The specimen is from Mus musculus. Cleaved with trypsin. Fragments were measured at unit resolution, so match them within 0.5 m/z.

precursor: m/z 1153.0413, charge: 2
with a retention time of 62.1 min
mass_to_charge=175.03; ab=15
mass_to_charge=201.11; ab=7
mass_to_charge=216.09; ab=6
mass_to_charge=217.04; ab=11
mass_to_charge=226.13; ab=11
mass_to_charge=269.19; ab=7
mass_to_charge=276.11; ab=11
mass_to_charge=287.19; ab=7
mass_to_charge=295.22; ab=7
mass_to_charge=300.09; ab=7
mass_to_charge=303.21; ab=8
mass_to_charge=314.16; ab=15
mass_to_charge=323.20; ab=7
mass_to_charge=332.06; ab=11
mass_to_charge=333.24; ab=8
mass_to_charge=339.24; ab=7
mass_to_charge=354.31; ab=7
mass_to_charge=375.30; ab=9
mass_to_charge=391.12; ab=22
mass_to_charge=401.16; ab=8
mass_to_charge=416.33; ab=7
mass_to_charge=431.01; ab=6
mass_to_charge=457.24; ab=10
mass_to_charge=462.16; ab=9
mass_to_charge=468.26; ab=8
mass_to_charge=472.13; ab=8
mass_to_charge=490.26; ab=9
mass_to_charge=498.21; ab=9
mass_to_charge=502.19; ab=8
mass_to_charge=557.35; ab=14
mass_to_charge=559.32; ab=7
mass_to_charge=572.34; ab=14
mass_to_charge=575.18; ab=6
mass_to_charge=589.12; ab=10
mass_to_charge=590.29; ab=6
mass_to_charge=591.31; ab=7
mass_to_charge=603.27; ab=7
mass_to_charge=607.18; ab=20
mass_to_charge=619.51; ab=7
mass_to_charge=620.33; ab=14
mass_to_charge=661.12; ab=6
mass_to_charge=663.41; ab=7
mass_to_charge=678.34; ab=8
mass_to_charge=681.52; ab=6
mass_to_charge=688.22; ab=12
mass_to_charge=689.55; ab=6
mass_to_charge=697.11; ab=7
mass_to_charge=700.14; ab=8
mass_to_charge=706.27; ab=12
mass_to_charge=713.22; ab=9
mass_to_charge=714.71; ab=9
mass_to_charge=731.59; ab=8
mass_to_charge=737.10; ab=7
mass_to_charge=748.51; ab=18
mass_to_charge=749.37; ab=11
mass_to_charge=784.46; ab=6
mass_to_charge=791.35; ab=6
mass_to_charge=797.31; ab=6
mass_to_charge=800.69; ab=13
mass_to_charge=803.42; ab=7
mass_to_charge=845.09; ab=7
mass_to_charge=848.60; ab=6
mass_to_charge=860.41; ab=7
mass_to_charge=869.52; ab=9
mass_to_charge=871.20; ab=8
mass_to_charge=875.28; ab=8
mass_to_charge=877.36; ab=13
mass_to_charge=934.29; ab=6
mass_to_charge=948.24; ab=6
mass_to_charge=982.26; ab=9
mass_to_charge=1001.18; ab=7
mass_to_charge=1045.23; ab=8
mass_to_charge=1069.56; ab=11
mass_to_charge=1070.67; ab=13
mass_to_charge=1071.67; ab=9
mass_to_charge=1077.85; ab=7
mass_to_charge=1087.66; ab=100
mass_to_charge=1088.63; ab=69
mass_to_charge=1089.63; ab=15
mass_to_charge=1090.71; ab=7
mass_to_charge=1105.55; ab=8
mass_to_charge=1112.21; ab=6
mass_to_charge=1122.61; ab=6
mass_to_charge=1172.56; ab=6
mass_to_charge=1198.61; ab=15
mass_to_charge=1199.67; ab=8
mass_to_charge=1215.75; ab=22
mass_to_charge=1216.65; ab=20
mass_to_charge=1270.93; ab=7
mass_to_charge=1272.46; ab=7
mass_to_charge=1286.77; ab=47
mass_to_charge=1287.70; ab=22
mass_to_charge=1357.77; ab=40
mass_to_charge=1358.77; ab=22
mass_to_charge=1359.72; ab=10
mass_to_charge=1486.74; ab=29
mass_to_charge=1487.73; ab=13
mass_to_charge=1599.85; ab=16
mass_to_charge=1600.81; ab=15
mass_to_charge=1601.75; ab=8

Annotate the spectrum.
y1 = 175.03 | b2 = 217.04 | y2 = 303.21 | b3-H2O = 314.16 | b3 = 332.06 | y3 = 416.33 | b5-H2O = 589.12 | y5-NH3 = 603.27 | b5 = 607.18 | y5 = 620.33 | a6 = 678.34 | b6-H2O = 688.22 | b6 = 706.27 | y6 = 748.51 | y6 isotope = 749.37 | a7 = 791.35 | y14^2 = 800.69 | y7-NH3 = 860.41 | y7 = 877.36 | b8 = 948.24 | y18^2 = 1045.23 | y9-H2O = 1069.56 | y9-NH3 = 1070.67 | y9-NH3 isotope = 1071.67 | y9 = 1087.66 | y9 isotope = 1088.63 | y10-NH3 = 1198.61 | y10-NH3 isotope = 1199.67 | y10 = 1215.75 | y10 isotope = 1216.65 | y11 = 1286.77 | y11 isotope = 1287.70 | y12 = 1357.77 | y12 isotope = 1358.77 | y13 = 1486.74 | y13 isotope = 1487.73 | y14 = 1599.85 | y14 isotope = 1600.81

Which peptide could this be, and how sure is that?
SEDC(cam)DVLEAAQPLEQGFLQR
Confidence in the match: 99%

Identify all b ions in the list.
b2, b3, b5, b6 and b8.

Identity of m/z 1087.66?
m/z 1087.66, ion y9, the last 9 residues (PLEQGFLQR), charge 1+.

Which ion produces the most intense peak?
The peak at m/z 1087.66 is the ion y9, which here means the last 9 residues (PLEQGFLQR), charge 1+.